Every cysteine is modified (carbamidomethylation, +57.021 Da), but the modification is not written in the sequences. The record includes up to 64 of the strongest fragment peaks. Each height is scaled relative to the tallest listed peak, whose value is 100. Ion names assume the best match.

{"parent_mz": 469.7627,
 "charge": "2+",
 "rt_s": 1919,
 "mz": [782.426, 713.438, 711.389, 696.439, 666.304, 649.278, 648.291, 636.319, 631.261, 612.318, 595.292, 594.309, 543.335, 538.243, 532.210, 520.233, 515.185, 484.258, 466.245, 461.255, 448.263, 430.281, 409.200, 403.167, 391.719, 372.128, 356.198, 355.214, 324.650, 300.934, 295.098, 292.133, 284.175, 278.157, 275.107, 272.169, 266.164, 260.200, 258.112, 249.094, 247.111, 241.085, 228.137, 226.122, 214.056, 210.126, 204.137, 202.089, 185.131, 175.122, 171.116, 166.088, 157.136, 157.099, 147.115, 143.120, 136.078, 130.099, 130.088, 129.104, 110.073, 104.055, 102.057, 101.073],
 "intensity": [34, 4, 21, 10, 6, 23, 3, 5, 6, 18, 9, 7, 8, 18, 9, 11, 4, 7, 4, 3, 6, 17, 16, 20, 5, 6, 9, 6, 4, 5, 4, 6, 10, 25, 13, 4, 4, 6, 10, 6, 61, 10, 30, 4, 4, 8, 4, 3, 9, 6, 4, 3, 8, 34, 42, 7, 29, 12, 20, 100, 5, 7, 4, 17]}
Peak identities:
147.12 y1 +K
284.18 y2 +H
355.21 y3 +A
484.26 y4 +E
612.32 y5 +Q
711.39 y6 +V
356.20 y6^2+
782.43 y7 +A
391.72 y7^2+
157.10 b1 +[+43.0058]-I
228.14 b2 +A
130.09 y1-NH3
266.16 y2-H2O
466.25 y4-H2O
594.31 y5-H2O
595.29 y5-NH3
210.13 b2-H2O
129.10 a1
143.12 internal AV-CO
171.12 internal AV
258.11 internal QE
101.07 imm Q
102.06 imm E
110.07 imm H
Best match: [+43.0058]-IAVQEAHK - 90%
Chemical formula: C40H67N13O13
Monoisotopic mass: 937.4981 Da
Precursor error: +13.5 ppm
Backbone bonds with an ion: 7 of 7
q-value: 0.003
Neutral mass: 937.511 Da
Order taken from the database: none

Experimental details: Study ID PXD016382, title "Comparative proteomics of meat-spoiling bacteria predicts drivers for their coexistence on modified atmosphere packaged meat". Sample conditions: material: bacterial cells; medium: meat simulation medium; time: exponential growth phase. The digestion used trypsin. Acquisition: HCD on Q Exactive HF-X.